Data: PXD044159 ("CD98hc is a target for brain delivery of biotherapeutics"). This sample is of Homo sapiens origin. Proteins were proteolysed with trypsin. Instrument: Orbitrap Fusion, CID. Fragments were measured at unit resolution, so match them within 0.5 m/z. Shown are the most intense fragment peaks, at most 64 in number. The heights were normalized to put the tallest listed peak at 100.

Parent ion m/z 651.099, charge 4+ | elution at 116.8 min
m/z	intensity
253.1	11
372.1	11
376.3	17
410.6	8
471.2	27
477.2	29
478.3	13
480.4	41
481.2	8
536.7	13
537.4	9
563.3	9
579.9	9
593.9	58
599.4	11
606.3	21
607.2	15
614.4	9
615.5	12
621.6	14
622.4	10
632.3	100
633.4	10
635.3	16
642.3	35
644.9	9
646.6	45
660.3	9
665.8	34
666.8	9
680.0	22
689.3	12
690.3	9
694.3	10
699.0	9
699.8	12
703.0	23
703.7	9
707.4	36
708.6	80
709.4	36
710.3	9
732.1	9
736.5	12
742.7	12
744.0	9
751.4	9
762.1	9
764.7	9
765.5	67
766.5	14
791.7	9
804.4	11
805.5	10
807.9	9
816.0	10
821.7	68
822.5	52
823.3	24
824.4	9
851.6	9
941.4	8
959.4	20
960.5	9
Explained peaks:
- 372.1: b4(2+)
- 376.3: y1
- 477.2: y2
- 478.3: y2 isotope
- 480.4: y6(2+)
- 579.9: b8(2+)
- 606.3: y3
- 614.4: b3
- 615.5: b9(2+)
- 632.3: b15(3+)
- 646.6: prec-18(4+)
- 665.8: b16(3+)
- 680.0: b10(2+)
- 707.4: y4
- 708.6: b11(2+)
- 804.4: y5-18
- 821.7: b13(2+)
- 822.5: y5
- 823.3: y5 isotope
- 959.4: y6
- 960.5: y6 isotope
Leading candidate: (+229.16)-ERVEAVNMAEGIIHDTETK(+229.16) as its M+1 isotope
Match probability: 0.90
Modifications: a TMT 6/10/11-plex tag on the N-terminus and a TMT 6/10/11-plex tag on K19
Elemental formula: C105[13C]8H188N28[15N]2O37S
Share of listed intensity explained: 52%
Backbone bonds with an ion: 12 of 18
Source protein: Stress-70 protein, mitochondrial (HSPA9, P38646)
Residues: 577-595
Taxon: Homo sapiens
Observed mass: 2600.367 Da (M+1 peak)
Order not fixed by the main ion series: E1-V3, A5-M8